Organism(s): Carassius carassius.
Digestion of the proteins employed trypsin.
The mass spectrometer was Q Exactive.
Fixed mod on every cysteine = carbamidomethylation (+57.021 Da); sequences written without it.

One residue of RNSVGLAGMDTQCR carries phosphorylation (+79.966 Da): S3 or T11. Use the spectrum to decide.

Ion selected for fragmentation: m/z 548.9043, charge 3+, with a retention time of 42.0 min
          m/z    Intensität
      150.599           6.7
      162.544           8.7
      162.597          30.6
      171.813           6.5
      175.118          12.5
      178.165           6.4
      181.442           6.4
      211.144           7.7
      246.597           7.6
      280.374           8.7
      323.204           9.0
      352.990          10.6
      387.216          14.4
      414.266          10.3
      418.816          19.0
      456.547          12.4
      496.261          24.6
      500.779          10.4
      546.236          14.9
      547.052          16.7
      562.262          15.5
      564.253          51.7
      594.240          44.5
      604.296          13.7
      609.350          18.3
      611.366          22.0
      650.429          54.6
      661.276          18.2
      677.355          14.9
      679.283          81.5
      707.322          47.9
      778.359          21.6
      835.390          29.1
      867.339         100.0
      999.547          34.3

y4 at 564.253, y5 at 679.283 and y7 at 867.339 can be explained by S3 but not by T11. The modification lies on S3, hence RNS(ph)VGLAGMDTQCR.

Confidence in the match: secure, 99%
Ions assigned:
175.118 → y1
496.261 → b5-H3PO4
546.236 → y4-H2O
564.253 → y4
594.240 → b5
609.350 → b6-H3PO4
661.276 → y5-H2O
679.283 → y5
707.322 → b6
778.359 → b7
835.390 → b8
867.339 → y7